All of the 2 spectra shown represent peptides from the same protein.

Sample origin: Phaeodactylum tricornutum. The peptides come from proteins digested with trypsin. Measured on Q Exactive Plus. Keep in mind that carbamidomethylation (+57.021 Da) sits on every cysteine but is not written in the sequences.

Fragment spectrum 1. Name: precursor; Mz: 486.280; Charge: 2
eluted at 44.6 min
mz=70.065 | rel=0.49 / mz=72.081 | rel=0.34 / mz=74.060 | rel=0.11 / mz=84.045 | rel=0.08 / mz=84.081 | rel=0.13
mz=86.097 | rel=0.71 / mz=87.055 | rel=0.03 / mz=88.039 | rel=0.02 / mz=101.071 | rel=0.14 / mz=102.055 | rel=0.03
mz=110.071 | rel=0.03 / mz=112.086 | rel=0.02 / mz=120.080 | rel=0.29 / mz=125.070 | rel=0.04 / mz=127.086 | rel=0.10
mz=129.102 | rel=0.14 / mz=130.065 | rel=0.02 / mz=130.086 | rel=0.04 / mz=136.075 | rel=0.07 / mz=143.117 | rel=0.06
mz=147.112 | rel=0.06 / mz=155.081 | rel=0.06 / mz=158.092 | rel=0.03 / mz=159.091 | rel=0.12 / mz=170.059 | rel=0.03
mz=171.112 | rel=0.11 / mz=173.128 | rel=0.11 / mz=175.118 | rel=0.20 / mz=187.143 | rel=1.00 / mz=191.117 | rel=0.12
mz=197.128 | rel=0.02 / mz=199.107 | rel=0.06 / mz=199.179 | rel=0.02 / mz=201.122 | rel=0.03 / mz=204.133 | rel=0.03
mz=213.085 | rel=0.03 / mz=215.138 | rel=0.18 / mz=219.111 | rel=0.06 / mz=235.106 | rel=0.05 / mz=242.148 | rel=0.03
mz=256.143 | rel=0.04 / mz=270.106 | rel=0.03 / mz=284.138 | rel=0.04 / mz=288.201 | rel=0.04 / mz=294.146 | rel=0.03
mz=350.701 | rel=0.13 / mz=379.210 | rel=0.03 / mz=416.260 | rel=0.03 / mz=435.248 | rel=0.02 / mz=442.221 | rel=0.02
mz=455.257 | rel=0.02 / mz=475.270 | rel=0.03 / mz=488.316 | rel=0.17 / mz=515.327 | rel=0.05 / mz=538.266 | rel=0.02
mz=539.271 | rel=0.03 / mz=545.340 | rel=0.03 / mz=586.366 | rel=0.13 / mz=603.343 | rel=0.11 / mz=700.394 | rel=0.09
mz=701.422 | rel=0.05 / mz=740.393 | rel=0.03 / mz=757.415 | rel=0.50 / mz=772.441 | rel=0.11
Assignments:
mz,ion
175.118,y1 +R
288.201,y2 +L
488.316,y4 +SL
603.343,y5 +D
700.394,y6 +P
350.701,y6²⁺
757.415,y7 +G
379.210,y7²⁺
215.138,b2 +TL
158.092,y1-NH3
740.393,y7-NH3
197.128,b2-H2O
74.060,a1
187.143,a2
127.086,int GP-CO
143.117,int LG-CO
155.081,int GP
171.112,int LG
173.128,int SL-CO
201.122,int SL
213.085,int PD
270.106,int GPD
70.065,imm P
86.097,imm L/I
88.039,imm D
112.086,imm R-NH3
Interpretation: TLGPDSLLR (confidence 0.99)

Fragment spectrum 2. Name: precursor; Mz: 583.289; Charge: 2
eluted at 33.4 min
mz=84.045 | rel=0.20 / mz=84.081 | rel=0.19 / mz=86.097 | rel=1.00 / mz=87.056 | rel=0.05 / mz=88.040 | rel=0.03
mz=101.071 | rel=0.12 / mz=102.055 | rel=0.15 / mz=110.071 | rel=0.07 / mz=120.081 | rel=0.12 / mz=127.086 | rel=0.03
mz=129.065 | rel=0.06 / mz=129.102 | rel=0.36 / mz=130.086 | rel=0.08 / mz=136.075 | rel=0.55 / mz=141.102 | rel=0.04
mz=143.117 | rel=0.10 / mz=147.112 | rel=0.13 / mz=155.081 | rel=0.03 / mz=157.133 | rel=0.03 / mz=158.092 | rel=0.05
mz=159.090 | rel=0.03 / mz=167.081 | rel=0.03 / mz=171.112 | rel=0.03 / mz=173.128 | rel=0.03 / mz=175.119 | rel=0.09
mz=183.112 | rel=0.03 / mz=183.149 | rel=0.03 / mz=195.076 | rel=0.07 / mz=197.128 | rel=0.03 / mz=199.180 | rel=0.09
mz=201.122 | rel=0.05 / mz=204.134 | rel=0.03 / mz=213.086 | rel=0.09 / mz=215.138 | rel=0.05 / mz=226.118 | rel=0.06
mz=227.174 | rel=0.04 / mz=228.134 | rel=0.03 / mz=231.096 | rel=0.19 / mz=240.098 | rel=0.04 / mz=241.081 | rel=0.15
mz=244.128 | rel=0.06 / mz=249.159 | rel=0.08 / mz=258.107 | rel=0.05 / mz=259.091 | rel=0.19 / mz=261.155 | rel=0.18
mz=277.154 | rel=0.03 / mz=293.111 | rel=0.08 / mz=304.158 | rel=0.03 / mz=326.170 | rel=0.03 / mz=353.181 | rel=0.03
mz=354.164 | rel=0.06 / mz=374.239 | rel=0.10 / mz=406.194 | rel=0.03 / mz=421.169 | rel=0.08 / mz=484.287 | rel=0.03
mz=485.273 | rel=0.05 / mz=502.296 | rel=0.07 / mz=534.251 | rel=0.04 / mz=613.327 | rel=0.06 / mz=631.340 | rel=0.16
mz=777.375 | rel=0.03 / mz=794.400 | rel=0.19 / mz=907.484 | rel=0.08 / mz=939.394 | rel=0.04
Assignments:
mz,ion
147.112,y1 +K
261.155,y2 +N
374.239,y3 +L
502.296,y4 +Q
631.340,y5 +E
794.400,y6 +Y
907.484,y7 +L
259.091,b2 +EE
129.102,y1-H2O
130.086,y1-NH3
244.128,y2-NH3
484.287,y4-H2O
485.273,y4-NH3
613.327,y5-H2O
777.375,y6-NH3
241.081,b2-H2O
354.164,b3-H2O
102.055,a1
231.096,a2
228.134,int LN
240.098,int EQ-H2O
249.159,int LY-CO
258.107,int EQ
277.154,int LY
293.111,int YE
406.194,int ELY
421.169,int YEQ
534.251,int LYEQ
84.045,imm E-H2O
84.081,imm K-NH3
86.097,imm L/I
87.056,imm N
101.071,imm Q
136.075,imm Y
Interpretation: EELYEQLNK (confidence 0.99)

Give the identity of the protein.
Uncharacterized protein (PTTT1_LOCUS48262, A0A8J9SI53).

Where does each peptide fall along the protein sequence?
EELYEQLNK (123-131), TLGPDSLLR (189-197).

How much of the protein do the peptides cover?
Residue count: 18 covered of 229 total (8%).